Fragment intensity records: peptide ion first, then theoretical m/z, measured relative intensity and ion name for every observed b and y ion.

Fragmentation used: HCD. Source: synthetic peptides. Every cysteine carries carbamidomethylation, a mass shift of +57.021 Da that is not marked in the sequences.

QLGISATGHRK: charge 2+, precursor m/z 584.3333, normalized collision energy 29
147.113 | 49 y1
242.150 | 245 b2
299.171 | 162 b3
378.709 | 114 y7(2+)
412.255 | 49 b4
435.251 | 40 y8(2+)
440.273 | 35 y3
463.762 | 289 y9(2+)
497.294 | 170 y4
511.281 | 223 b10(2+)
520.304 | 133 y10(2+)
598.342 | 197 y5
669.379 | 225 y6
756.411 | 999 y7
869.495 | 43 y8
926.517 | 758 y9
1039.601 | 44 y10

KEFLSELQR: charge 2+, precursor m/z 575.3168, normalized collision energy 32
175.119 | 139 y1
258.145 | 144 b2
303.178 | 47 y2
373.214 | 4 y6(2+)
405.213 | 93 b3
416.262 | 145 y3
424.232 | 1 b7(2+)
446.748 | 3 y7(2+)
518.297 | 62 b4
545.304 | 113 y4
605.329 | 13 b5
632.336 | 640 y5
734.372 | 24 b6
745.420 | 406 y6
847.456 | 17 b7
892.489 | 999 y7
975.515 | 10 b8
1021.531 | 671 y8

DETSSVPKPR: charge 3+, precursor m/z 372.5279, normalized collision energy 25
175.119 | 144 y1
245.077 | 259 b2
249.163 | 290 y4(2+)
272.172 | 120 y2
298.698 | 62 y5(2+)
342.214 | 100 y6(2+)
346.124 | 17 b3
385.730 | 375 y7(2+)
400.267 | 27 y3
436.253 | 999 y8(2+)
497.319 | 940 y4
500.775 | 82 y9(2+)
596.388 | 51 y5
683.420 | 137 y6
770.452 | 42 y7

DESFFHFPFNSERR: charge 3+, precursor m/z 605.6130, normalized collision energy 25
166.114 | 194 y2(2+)
175.119 | 50 y1
245.077 | 420 b2
274.151 | 9 y4(2+)
331.172 | 12 y5(2+)
331.220 | 33 y2
332.109 | 222 b3
453.233 | 215 y7(2+)
479.177 | 48 b4
526.767 | 421 y8(2+)
547.295 | 10 y4
595.297 | 929 y9(2+)
626.246 | 26 b5
668.831 | 809 y10(2+)
742.365 | 377 y11(2+)
763.305 | 69 b6
785.881 | 999 y12(2+)
820.860 | 22 b13(2+)
850.402 | 16 y13(2+)
905.459 | 14 y7
910.373 | 39 b7

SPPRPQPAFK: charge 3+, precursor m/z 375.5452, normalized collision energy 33
147.113 | 371 y1
185.092 | 191 b2
294.181 | 220 y2
365.218 | 23 y3
416.227 | 37 b8(2+)
422.245 | 27 y7(2+)
462.271 | 160 y4
470.772 | 999 y8(2+)
519.298 | 72 y9(2+)
687.382 | 74 y6

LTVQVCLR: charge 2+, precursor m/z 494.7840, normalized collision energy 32
175.119 | 128 y1
215.139 | 303 b2
288.203 | 58 y2
314.207 | 10 b3
338.184 | 45 y5(2+)
387.718 | 49 y6(2+)
438.242 | 7 y7(2+)
442.266 | 19 b4
448.234 | 275 y3
541.334 | 5 b5
547.302 | 662 y4
675.361 | 999 y5
774.429 | 867 y6
875.477 | 337 y7

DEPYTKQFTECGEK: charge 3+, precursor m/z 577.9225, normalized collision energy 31
147.113 | 95 y1
245.077 | 290 b2
276.155 | 10 y2
333.177 | 41 y3
493.208 | 120 y4
563.763 | 61 y9(2+)
614.287 | 223 y10(2+)
622.250 | 100 y5
695.819 | 373 y11(2+)
723.298 | 157 y6
744.345 | 999 y12(2+)
870.366 | 185 y7
998.425 | 155 y8
1126.520 | 51 y9
1227.567 | 79 y10
1390.631 | 13 y11